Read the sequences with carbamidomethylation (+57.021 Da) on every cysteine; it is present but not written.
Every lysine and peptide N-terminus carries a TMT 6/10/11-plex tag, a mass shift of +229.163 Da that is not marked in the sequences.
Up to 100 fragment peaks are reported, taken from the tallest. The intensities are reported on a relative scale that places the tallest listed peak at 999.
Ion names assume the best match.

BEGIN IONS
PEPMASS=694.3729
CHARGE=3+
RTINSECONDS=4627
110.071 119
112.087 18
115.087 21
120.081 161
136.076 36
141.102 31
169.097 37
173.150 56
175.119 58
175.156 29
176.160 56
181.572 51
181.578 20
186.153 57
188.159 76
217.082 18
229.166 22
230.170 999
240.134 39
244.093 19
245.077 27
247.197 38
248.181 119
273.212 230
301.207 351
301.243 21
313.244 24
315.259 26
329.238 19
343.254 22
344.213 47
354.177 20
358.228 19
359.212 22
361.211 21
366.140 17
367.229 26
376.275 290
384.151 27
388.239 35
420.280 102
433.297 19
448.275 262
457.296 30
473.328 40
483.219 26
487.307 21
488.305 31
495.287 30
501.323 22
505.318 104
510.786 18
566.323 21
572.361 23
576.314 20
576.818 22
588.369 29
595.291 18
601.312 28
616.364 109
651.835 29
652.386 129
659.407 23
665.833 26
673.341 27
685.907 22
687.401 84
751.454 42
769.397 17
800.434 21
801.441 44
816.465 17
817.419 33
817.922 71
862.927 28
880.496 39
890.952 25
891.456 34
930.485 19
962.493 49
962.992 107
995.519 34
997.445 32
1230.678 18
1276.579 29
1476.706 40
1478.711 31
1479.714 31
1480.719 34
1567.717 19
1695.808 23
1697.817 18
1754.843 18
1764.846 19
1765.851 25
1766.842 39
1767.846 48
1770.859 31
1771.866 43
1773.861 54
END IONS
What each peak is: 230.170 is tag ion, 301.207 is b1, 376.275 is y1, 448.275 is b2, 273.212 is a1, 120.081 is imm(F), 652.386 is y3, 616.364 is b4, 505.318 is y2, 420.280 is a2, 687.401 is b5, 801.441 is b6, 751.454 is y4, 240.134 is internal PAA, 880.496 is y5, 995.519 is y6, 891.456 is y13++ iso1, 817.419 is y12++, 588.369 is a4, 601.312 is b9++, 367.229 is y4-H2O++, 665.833 is b10++, 483.219 is internal PAANE, 890.952 is y13++, 659.407 is a5, 576.818 is y7++ iso1, 487.307 is y2-H2O, 354.177 is internal PAAN, 576.314 is y7++, 930.485 is b7, 112.087 is imm(R-NH3)
Peptide call: AFPAANERDEVFEK
Confidence: 0.99
Close rivals: -
Formula: C88[13C]8H147N21[15N]2O28
Calculated monoisotopic mass: 2080.0995 Da
Mass error: -1.3 ppm
Cleavages seen: 12 of 13
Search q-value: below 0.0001
Protein: Protein piccolo (Pclo, Q9QYX7)
Protein positions: 1865-1878
Organism: Mus musculus
Measured neutral mass: 2080.097 Da

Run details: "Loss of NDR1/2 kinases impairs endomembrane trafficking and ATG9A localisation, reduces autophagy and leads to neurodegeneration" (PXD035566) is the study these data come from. The sample was sourced from Mus musculus. Sample conditions: strain: C57BL/6J background; material: hippocampus; time: postnatal day 20; extract: total proteome (phospho-enrichment flow-through), high-pH reversed-phase fraction; tmt mix: 5 control and 5 Ndr1/2 double knockout hippocampi; fraction: high-pH fraction 4. The proteins had been digested by trypsin. Setup: Orbitrap Eclipse, HCD.